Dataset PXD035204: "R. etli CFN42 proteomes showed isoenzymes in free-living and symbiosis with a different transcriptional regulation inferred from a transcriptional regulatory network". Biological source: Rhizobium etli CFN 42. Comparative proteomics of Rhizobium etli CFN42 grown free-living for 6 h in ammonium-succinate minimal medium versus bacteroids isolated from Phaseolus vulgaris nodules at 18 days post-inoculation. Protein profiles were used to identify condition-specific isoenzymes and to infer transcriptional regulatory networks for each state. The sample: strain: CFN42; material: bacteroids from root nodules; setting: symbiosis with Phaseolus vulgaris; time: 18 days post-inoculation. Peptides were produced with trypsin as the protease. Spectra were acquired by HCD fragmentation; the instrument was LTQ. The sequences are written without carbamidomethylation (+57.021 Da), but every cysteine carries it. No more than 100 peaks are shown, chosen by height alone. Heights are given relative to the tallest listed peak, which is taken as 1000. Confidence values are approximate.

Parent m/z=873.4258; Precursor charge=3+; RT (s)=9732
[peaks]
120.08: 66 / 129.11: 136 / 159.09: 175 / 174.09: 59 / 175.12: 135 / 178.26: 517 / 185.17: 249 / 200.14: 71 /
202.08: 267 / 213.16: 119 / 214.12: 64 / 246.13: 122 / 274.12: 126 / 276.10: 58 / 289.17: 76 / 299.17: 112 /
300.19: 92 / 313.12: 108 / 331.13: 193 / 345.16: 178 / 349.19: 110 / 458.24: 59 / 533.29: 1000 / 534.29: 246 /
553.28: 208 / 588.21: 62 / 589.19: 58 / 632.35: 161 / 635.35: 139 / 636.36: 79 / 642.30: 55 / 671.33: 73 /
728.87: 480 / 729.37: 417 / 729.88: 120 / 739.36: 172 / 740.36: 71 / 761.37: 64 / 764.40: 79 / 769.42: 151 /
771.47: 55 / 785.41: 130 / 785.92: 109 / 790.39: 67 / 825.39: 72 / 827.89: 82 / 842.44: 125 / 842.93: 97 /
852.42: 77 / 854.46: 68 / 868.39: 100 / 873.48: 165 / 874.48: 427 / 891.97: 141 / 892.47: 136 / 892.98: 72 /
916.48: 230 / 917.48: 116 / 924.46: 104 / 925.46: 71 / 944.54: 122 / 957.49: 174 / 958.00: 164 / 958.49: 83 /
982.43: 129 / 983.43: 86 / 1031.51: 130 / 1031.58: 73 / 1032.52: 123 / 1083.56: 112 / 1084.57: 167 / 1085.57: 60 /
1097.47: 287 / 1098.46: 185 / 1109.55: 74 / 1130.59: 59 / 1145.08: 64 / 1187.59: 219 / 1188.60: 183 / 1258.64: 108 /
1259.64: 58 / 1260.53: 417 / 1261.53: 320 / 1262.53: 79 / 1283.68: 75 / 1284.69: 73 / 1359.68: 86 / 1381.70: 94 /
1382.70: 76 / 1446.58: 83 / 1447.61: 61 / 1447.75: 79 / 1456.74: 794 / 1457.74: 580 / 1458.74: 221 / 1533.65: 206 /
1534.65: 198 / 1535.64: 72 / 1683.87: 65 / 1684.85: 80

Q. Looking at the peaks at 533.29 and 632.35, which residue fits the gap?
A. A residue mass of 99.07, that of valine (V), matches the observed gap of 99.06.

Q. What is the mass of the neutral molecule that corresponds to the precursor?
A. Computed: 2617.256 Da. Method: (m/z − 1.00728) × 3.

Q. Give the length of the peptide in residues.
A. The peptide has 25 residues.

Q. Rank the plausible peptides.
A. NSEAGM(ox)VMVNLPTAGVDFHVPFGGR (confidence 0.99)

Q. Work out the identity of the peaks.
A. Imm-F at 120.08, a2 at 174.09, y1 at 175.12, b2 at 202.08, int. VN at 214.12, int. AGM(ox) at 276.10, b3-H2O at 313.12, b3 at 331.13, int. MVN at 345.16, int. MVNL at 458.24, y5 at 533.29, y5 13C at 534.29, b6-H2O at 588.21, b6-NH3 at 589.19, y6 at 632.35, y14²⁺ at 728.87, y14²⁺ 13C at 729.37, y14²⁺ 13C2 at 729.88, y7 at 769.42, y15²⁺ at 785.41, y15²⁺ 13C at 785.92, y16²⁺ at 842.44, y16²⁺ 13C at 842.93, y17²⁺ at 891.97, y17²⁺ 13C at 892.47, y17²⁺ 13C2 at 892.98, y8 at 916.48, y8 13C at 917.48, y18²⁺ at 957.49, y18²⁺ 13C at 958.00, y18²⁺ 13C2 at 958.49, y9 at 1031.51, y9 13C at 1032.52, y10 at 1130.59, y11 at 1187.59, y11 13C at 1188.60, y12 at 1258.64, y12 13C at 1259.64, y13 at 1359.68, y14 at 1456.74, y14 13C at 1457.74, y14 13C2 at 1458.74, y16 at 1683.87

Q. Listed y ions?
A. y1, y5, y6, y7, y8, y9, y10, y11, y12, y13, y14, y15, y16, y17 and y18.

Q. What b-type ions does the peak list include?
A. b2 and b3.

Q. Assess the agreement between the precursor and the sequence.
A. Computed m/z 873.4212, giving +5.3 ppm error.

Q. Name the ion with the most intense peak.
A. Peak at m/z 533.29, assigned y5: the last 5 residues (PFGGR), charge 1+.